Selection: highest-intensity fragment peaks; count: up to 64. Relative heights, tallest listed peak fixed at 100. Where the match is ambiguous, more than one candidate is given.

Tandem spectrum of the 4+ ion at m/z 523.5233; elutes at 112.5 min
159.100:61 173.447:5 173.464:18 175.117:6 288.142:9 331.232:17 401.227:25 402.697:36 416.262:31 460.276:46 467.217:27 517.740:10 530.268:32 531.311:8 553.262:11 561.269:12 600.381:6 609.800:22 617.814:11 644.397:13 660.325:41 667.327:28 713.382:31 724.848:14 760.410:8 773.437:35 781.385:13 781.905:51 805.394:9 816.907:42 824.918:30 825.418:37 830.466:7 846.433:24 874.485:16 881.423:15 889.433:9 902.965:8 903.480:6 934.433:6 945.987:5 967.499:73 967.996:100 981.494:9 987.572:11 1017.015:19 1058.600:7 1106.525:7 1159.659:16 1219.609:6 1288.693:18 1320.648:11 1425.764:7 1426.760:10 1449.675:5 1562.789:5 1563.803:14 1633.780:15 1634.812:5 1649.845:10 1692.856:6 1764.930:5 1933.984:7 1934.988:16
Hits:
  ILSEALETLATEHHELER - 0.99
Calculated mass: 2090.0644 Da
Precursor error: -0.1 ppm
Share of listed intensity explained: 77%
Backbone bonds with an ion: 16 of 17
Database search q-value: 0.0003
Order not fixed by the main ion series: L2-S3
Ions assigned:
m/z 159.100: z1
m/z 175.117: y1
m/z 288.142: z2
m/z 331.232: c3
m/z 401.227: z3
m/z 402.697: z6²⁺
m/z 460.276: c4
m/z 467.217: z7²⁺
m/z 517.740: z8²⁺
m/z 530.268: z4
m/z 531.311: c5
m/z 553.262: z9²⁺
m/z 609.800: z10²⁺
m/z 644.397: c6
m/z 660.325: z11²⁺
m/z 667.327: z5
m/z 713.382: c13²⁺
m/z 724.848: z12²⁺
m/z 773.437: c7
m/z 781.385: z13²⁺
m/z 781.905: c14²⁺
m/z 805.394: z6+H
m/z 816.907: z14²⁺
m/z 846.433: c15²⁺
m/z 874.485: c8
m/z 881.423: z15²⁺
m/z 902.965: c16²⁺
m/z 934.433: z7+H
m/z 967.499: c17²⁺
m/z 967.996: c17²⁺+i
m/z 981.494: z17²⁺
m/z 987.572: c9
m/z 1058.600: c10
m/z 1106.525: z9+H
m/z 1159.659: c11
m/z 1219.609: z10+H
m/z 1288.693: c12
m/z 1320.648: z11+H
m/z 1425.764: c13
m/z 1426.760: c13+i
m/z 1933.984: c17

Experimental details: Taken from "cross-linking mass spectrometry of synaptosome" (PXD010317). Derived from Mus musculus. Conditions of this sample: run type: fraction series; strain: C57BL/6; material: hippocampus; extract: synaptosome fraction; treatment: DSSO cross-linking; fraction: SCX fraction 17. Digested with trypsin. Note that the data were acquired on LTQ Orbitrap Elite with ETD fragmentation.